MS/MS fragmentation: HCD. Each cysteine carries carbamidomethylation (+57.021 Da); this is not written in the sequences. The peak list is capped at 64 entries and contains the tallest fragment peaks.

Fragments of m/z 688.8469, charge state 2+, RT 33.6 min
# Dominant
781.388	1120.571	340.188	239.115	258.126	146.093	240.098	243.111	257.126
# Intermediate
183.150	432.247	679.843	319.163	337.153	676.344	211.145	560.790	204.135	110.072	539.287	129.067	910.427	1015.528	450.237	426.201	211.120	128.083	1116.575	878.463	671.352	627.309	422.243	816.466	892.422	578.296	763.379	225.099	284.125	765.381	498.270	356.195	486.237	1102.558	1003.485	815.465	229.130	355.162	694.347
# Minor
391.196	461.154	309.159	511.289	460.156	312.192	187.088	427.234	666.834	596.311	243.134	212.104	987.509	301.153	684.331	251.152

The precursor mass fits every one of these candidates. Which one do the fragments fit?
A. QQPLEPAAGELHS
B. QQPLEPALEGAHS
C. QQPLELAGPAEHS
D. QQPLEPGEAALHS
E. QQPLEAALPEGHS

D fits best.

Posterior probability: 0.99
Fragment matches: immonium H = 110.07; internal-PL-CO = 183.15; internal-PL = 211.15; y2-H2O = 225.10; a2 = 229.13; b2-H2O = 239.12; b2-NH3 = 240.10; y2 = 243.11; internal-LE = 243.13; internal-LH = 251.15; b2 = 257.13; internal-EPG = 284.13; b3-NH3 = 337.15; internal-PLE = 340.19; internal-PGEA = 355.16; y3 = 356.20; y8²⁺ = 391.20; internal-PGEAA = 426.20; y4 = 427.23; b4-NH3 = 450.24; y5 = 498.27; internal-PGEAAL = 539.29; y11²⁺ = 560.79; b5-H2O = 578.30; b5 = 596.31; y6 = 627.31; b6-NH3 = 676.34; precursor-H2O²⁺ = 679.84; y7 = 684.33; y8-H2O = 763.38; y8 = 781.39; y9-H2O = 892.42; y9 = 910.43; b10-H2O = 1003.49; y11-H2O = 1102.56; b11-H2O = 1116.58; y11 = 1120.57